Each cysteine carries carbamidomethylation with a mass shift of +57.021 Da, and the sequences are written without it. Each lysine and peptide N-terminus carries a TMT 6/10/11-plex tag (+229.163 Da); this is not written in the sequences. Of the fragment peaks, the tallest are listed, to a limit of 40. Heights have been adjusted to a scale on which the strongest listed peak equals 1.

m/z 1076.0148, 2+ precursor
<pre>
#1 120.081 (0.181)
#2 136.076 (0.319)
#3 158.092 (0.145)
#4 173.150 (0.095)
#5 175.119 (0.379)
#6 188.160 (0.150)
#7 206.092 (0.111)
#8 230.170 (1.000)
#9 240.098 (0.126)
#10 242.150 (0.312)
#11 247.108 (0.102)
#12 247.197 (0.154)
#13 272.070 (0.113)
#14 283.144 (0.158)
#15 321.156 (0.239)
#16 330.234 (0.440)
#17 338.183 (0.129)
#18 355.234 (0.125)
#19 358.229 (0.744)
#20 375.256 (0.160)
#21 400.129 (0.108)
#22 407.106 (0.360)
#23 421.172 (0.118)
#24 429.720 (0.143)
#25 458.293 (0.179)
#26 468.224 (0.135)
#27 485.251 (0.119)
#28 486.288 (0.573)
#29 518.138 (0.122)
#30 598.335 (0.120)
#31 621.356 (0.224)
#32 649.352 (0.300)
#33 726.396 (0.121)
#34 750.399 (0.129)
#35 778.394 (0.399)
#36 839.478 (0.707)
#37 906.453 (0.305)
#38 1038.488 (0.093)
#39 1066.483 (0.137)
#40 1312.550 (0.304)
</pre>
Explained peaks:
175.119: y(1)
338.183: y(2)
485.251: y(3)
598.335: y(4)
726.396: y(5)
839.478: y(6)
358.229: b(1)
486.288: b(2)
649.352: b(3)
778.394: b(4)
906.453: b(5)
1066.483: b(6)
1312.550: b(8)
158.092: y(1)-NH3
321.156: y(2)-NH3
468.224: y(3)-NH3
330.234: a(1)
458.293: a(2)
621.356: a(3)
750.399: a(4)
1038.488: a(6)
242.150: int(LQ)
355.234: int(LQL)
407.106: int(CMD)
421.172: int(QYE)
120.081: imm. F
136.076: imm. Y
230.170: tag ion
Sequence: QQYEQCMDLQLFYR - very strong, 99%
Monoisotopic mass: 2150.0128 Da
Error: +1.1 ppm
Intensity explained: 84%
Backbone bonds with an ion: 12 of 13
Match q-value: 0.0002
Precursor neutral mass: 2150.015 Da
Residues whose order the peaks leave open: M7-D8

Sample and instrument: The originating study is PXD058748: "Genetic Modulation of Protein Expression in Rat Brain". Sample species: Rattus norvegicus. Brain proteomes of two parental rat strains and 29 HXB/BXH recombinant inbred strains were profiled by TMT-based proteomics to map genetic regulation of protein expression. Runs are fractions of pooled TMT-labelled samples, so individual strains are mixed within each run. Digestion was done with trypsin. Precursors were fragmented using HCD; instrument: Orbitrap Fusion.